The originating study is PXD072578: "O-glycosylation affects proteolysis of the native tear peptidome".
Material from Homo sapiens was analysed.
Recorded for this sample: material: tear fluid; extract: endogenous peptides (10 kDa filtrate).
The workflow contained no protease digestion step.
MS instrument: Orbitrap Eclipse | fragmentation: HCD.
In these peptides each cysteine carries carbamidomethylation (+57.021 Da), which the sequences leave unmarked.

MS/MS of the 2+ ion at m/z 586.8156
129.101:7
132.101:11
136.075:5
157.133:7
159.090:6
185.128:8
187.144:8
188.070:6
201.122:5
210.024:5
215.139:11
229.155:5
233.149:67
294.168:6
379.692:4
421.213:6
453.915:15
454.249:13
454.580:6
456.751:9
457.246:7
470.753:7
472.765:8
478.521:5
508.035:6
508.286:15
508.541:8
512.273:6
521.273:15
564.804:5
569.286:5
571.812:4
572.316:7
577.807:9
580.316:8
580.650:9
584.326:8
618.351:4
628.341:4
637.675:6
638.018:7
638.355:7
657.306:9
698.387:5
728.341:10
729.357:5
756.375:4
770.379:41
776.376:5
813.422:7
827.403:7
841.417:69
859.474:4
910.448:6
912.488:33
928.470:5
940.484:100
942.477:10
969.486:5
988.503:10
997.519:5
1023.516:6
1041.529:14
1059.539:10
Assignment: IAENRADAVTL
Estimated probability: 0.99
Next best: none found
Mods: none | Error: -2.6 ppm | Bond coverage: 7 of 10 | Protein match: Lactotransferrin (LTF, P02788) | Location: 68-78 | Organism: Homo sapiens | Stretches of unproven order: N4-D7
Peak assignments: y1 at 132.10, y2 at 233.15, y8 at 859.47, y9 at 988.50, y10 at 1059.54, b2 at 185.13, b7 at 770.38, b8 at 841.42, b8(2+) at 421.21, b9 at 940.48, b9(2+) at 470.75, b10 at 1041.53, b10(2+) at 521.27, y2-H2O at 215.14, b10-H2O at 1023.52, b10-H2O(2+) at 512.27, a2 at 157.13, a8 at 813.42, a9 at 912.49, precursor-H2O(2+) at 577.81, int(VT) at 201.12